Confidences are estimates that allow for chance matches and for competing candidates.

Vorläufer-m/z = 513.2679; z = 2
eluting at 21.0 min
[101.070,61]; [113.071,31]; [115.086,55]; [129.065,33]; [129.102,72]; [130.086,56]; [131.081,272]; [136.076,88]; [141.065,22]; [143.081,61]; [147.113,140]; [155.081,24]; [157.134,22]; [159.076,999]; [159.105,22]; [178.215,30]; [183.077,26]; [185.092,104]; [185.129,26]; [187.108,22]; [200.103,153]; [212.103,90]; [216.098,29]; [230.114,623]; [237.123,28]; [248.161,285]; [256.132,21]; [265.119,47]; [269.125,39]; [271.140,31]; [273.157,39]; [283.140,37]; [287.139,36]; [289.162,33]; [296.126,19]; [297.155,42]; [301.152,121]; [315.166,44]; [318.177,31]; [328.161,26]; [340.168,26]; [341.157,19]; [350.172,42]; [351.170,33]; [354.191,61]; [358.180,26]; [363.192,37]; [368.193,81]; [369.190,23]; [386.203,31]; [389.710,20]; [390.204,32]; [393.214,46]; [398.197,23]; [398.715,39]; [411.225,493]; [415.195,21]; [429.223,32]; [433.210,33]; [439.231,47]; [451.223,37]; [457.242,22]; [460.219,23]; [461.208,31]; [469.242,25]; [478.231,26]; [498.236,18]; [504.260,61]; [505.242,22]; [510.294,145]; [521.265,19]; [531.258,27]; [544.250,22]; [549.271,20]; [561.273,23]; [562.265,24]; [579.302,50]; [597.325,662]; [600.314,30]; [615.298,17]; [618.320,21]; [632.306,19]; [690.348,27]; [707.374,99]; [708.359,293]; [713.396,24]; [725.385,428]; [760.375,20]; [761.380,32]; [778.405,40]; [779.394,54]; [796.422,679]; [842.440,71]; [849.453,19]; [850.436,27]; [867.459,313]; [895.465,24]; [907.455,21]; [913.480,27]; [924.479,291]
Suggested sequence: TGAAQSVYTK - almost certain
Modified residues: none; Monoisotopic mass: 1024.5189 Da; Mass error: +2.3 ppm; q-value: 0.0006; Neutral mass: 1024.521 Da; Peptide ends: one end was not made by the enzyme
Explained peaks:
y1: 147.113
y2: 248.161
y3: 411.225
y4: 510.294
y5: 597.325
y6: 725.385
y6^2: 363.192
y7: 796.422
y7^2: 398.715
y8: 867.459
y9: 924.479
b2: 159.076
b3: 230.114
b4: 301.152
y1-18: 129.102
y1-17: 130.086
y3-18: 393.214
y6-18: 707.374
y6-17: 708.359
y6-18^2: 354.191
y7-18: 778.405
y7-17: 779.394
y7-18^2: 389.710
y7-17^2: 390.204
y8-18: 849.453
y8-17: 850.436
y9-17: 907.455
b2-18: 141.065
b3-18: 212.103
b4-18: 283.140
b6-18: 498.236
a2: 131.081
a4: 273.157
precursor-18^2: 504.260
AA-28 internal: 115.086
GA internal: 129.065
AA internal: 143.081
SV internal: 187.108
AQ internal: 200.103
QS internal: 216.098
YT-28 internal: 237.123
YT internal: 265.119
AAQ internal: 271.140
QSV-18 internal: 297.155
QSV internal: 315.166
GAAQ internal: 328.161
SVY internal: 350.172
AQSV internal: 386.203
SVYT internal: 451.223
QSVY internal: 478.231
imm. Q: 101.070
imm. Y: 136.076

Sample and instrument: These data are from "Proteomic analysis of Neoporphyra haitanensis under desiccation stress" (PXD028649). Biological source: Pyropia haitanensis. Conditions of this sample: material: thalli; treatment: hydrated (control). Proteolysis: trypsin. The peptide ions were fragmented by HCD; the mass spectrometer was Orbitrap Fusion Lumos.